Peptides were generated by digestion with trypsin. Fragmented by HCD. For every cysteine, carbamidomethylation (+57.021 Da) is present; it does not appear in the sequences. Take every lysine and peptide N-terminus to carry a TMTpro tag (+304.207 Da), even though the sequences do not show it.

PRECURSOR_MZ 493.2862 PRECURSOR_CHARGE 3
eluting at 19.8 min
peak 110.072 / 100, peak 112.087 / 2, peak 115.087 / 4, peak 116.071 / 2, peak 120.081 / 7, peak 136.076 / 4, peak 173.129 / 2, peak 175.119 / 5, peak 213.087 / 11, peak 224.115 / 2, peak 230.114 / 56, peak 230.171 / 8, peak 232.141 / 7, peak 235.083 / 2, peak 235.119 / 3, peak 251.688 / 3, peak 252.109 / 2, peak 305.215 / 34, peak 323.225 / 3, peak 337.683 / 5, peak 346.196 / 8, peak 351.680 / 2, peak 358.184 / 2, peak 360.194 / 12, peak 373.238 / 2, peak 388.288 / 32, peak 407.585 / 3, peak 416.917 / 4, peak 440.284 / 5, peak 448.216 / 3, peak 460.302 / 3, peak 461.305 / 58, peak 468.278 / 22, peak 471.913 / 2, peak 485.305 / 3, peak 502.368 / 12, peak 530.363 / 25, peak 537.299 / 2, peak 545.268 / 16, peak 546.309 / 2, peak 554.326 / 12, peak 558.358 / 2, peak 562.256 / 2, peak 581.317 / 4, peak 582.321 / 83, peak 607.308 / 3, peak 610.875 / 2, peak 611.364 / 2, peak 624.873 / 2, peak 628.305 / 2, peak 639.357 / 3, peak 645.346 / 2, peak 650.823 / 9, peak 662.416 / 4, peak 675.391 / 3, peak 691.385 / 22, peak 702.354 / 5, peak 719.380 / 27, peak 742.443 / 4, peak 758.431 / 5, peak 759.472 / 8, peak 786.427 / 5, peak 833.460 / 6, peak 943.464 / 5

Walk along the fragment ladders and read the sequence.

The precursor appears at m/z 493.2862 with charge 3+; its neutral mass is 1476.837 Da.

From a start of water plus a proton (19.018), the y ions read from the C-terminal end:
y2 230.114: +211.096 = maybe N + P; order not shown
y3 662.416: +432.302 = K(+304.21)
y4 759.472: +97.056 = P
Remainder from the last y ion to MH+: 718.37 = an open gap

The b ions, taken from the N-terminus, build up from a proton (1.007):
b1 468.278: +467.271 = Y with the terminal +304.21
b2 582.321: +114.043 = N
b3 719.380: +137.059 = H

Partial sequence: YNHPK[211.096 Da].

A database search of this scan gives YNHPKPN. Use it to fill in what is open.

Gap 211.096 -> PN (211.096)
Peptide mass: 1476.833 Da (calculated).

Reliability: 95%
Fragment assignments: 110.072 is imm. H, 136.076 is imm. Y, 213.087 is y2-17, 224.115 is internal NH-28, 230.114 is y2, 235.119 is internal HP, 252.109 is internal NH, 305.215 is intact tag, 351.680 is b3-17^2+, 360.194 is b3^2+, 440.284 is a1, 468.278 is b1, 502.368 is internal PK-28, 530.363 is internal PK, 554.326 is a2, 582.321 is b2, 624.873 is b5^2+, 662.416 is y3, 691.385 is a3, 702.354 is b3-17, 719.380 is b3, 742.443 is y4-17, 759.472 is y4